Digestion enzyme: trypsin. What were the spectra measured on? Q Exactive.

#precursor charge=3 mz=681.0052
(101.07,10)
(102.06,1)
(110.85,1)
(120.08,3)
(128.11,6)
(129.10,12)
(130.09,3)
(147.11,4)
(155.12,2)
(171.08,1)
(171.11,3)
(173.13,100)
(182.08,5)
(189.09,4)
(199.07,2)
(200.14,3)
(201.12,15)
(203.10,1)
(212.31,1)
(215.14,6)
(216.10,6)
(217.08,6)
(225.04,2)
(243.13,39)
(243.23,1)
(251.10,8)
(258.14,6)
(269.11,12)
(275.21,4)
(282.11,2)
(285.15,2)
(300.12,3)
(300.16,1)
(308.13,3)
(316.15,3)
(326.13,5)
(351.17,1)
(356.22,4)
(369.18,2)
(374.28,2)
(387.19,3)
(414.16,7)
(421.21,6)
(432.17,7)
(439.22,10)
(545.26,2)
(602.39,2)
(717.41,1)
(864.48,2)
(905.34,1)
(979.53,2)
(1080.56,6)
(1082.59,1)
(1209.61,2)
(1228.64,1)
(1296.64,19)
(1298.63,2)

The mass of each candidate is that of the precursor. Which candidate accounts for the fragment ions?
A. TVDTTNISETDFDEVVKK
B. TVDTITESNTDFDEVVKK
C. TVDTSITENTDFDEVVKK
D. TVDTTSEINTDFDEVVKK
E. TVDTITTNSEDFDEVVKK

A
Count the b and y ions that match: 12 for A, 10 for B, 10 for C, 10 for D and 9 for E.

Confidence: very strong, 99%
What each peak is: immonium E 102.06, immonium F 120.08, y1-H2O+ 129.10, y1-NH3+ 130.09, y1+ 147.11, a2+ 173.13, int DT-CO 189.09, int DT-H2O 199.07, b2+ 201.12, int TT 203.10, int TN 216.10, int DT 217.08, y2+ 275.21, b3+ 316.15, y3+ 374.28, int DTTN 432.17, y5+ 602.39, y6+ 717.41, y7+ 864.48, y8+ 979.53, y9+ 1080.56, y10+ 1209.61, y11+ 1296.64